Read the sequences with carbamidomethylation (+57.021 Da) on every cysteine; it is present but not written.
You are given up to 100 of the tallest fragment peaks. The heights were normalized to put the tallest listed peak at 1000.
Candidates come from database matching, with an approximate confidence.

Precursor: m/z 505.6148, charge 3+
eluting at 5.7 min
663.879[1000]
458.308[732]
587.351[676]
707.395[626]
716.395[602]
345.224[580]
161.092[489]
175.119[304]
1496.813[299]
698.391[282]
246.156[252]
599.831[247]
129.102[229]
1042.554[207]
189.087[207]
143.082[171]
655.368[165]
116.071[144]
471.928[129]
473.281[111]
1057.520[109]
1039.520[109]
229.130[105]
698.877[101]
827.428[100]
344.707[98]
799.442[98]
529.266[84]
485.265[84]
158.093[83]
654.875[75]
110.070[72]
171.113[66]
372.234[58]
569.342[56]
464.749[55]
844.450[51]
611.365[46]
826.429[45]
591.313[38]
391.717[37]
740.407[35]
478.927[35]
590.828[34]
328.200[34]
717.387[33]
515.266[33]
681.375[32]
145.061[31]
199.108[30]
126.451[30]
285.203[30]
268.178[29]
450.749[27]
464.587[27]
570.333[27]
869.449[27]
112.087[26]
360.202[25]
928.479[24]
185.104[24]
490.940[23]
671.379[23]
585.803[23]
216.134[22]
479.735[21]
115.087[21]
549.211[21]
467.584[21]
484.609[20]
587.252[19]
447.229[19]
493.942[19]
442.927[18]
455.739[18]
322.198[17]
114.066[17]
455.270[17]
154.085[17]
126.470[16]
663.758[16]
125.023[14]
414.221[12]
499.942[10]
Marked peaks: 175.12: y1, 246.16: y2, 345.22: y3, 458.31: y4, 587.35: y5, 716.40: y6, 844.45: y7, 1042.55: y9, 599.83: y10(2+), 663.88: y11(2+), 707.40: y12(2+), 471.93: y12(3+), 189.09: b2, 473.28: b4, 570.33: b5, 671.38: b6, 799.44: b7, 928.48: b8, 464.75: b8(2+), 1057.52: b9, 529.27: b9(2+), 585.80: b10(2+), 158.09: y1-NH3, 229.13: y2-NH3, 328.20: y3-NH3, 569.34: y5-H2O, 698.39: y6-H2O, 827.43: y7-NH3, 414.22: y7-NH3(2+), 590.83: y10-H2O(2+), 591.31: y10-NH3(2+), 654.88: y11-H2O(2+), 655.37: y11-NH3(2+), 698.88: y12-NH3(2+), 455.27: b4-H2O, 391.72: b7-NH3(2+), 455.74: b8-H2O(2+), 1039.52: b9-H2O, 161.09: a2, 499.94: prec-NH3(3+), 171.11: VA internal, 199.11: PT internal, 216.13: SK internal, 285.20: KR internal, 372.23: SKR internal, 112.09: imm R-NH3
Peptide candidates:
* TSKRPTQEEIVAR (prob. 99%)
Modified residues: none | Calculated mass: 1513.8213 Da | Mass error: +0.9 ppm | Explained intensity: 81% | Bond coverage: 12 of 12 | From protein: Mitochondrial large ribosomal subunit (SMACR_07637, A0A8S8ZSZ2) | Protein's organism: Sordaria macrospora

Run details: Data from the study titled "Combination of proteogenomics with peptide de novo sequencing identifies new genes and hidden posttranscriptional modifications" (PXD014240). Species sampled: Sordaria macrospora. Recorded for this sample: strain: R19027 (wild type); genotype: wild type; genome: PRJNA391581; material: mycelium; time: 7 days; medium: BMM liquid medium; method: trypsin digestion, pH 8. The protease here was trypsin.